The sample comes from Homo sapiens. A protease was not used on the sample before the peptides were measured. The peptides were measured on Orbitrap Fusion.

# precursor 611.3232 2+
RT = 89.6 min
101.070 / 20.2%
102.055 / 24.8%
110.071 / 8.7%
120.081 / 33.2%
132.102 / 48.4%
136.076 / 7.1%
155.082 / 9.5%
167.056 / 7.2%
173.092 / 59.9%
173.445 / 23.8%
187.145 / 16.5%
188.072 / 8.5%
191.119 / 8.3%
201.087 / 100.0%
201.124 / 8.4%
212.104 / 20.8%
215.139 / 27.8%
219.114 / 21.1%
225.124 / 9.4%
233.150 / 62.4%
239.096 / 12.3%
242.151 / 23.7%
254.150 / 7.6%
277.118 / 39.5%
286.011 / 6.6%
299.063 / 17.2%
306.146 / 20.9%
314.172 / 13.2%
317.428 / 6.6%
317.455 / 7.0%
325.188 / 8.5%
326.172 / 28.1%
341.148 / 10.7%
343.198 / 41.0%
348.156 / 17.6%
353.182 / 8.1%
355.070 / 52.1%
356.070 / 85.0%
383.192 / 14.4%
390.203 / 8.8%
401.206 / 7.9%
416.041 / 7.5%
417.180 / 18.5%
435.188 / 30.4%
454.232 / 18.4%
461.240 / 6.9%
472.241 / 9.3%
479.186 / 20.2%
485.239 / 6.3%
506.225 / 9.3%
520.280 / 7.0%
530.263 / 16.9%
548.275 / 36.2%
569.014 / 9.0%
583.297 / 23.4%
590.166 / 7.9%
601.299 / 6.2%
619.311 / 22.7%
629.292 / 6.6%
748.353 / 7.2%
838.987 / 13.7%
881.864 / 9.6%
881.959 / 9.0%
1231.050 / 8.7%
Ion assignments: y1 +I (132.102) | y2 +T (233.150) | b2 +AE (201.087) | b3 +I (314.172) | b4 +S (401.206) | b5 +A (472.241) | b6 +F (619.311) | b7 +E (748.353) | y2-H2O (215.139) | y3-H2O (343.198) | b4-H2O (383.192) | b5-H2O (454.232) | b6-H2O (601.299) | a2 (173.092) | SAF internal (306.146) | AFE internal (348.156) | FEL internal (390.203) | SAFE internal (435.188) | AFEL internal (461.240) | imm. Q (101.070) | imm. E (102.055) | imm. F (120.081)
Peptide call: AEISAFELQTI
Probability: 99%
PTMs: none; Monoisotopic mass: 1220.6289 Da; Share of listed intensity explained: 47%; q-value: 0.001; Protein match: Calpain-2 catalytic subunit (CAPN2, P17655); Measured neutral mass: 1220.632 Da; Order not fixed by the main ion series: A1-E2, L8-Q9